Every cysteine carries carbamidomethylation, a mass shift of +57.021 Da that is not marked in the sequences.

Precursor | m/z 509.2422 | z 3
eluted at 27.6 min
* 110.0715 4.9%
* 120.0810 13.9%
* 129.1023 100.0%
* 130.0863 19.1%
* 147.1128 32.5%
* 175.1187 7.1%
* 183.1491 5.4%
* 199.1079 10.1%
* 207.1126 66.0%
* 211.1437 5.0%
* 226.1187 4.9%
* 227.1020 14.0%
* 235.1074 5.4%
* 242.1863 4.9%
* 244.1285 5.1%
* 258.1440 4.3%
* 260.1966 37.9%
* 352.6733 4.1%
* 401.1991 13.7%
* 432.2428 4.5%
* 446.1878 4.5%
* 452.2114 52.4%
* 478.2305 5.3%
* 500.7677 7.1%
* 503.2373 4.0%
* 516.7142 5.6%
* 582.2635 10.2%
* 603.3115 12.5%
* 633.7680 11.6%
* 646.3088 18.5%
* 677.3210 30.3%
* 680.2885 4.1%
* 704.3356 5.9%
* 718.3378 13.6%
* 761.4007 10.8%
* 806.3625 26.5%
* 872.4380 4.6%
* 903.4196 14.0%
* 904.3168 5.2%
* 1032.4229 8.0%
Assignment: SFKDSDKDGNGDLK
ID confidence: 99%
Close rivals: nothing close
Mods: none
Chemical formula: C63H100N18O26
Theoretical neutral mass: 1524.7056 Da
Precursor error: -0.6 ppm
Matched intensity: 60%
Protein match: Amino acid transporter heavy chain SLC3A1 (Slc3a1, Q91WV7)
Precursor neutral mass: 1524.705 Da
Order not shown by the fragments: S1-F2, S5-D6, G9-N10, G11-D12
Fragment annotation:
y1-H2O 129.1023
a2 207.1126
y2 260.1966
y1 147.1128
y1-NH3 130.0863
y12²⁺ 646.3088
immonium F 120.0810
y7 718.3378
y6 603.3115
b12²⁺ 633.7680
y11²⁺ 582.2635
b2 235.1074
b4 478.2305
int KD 244.1285
y2-H2O 242.1863
y4 432.2428
int KDSD 446.1878
b6 680.2885
precursor-H2O³⁺ 503.2373

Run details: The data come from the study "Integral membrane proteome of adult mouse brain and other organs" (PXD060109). organism=Mus musculus. Sample conditions: genotype: wild type; material: kidney; extract: integral membrane fraction (carbonate-extracted); time: adult. Digestion was done with trypsin.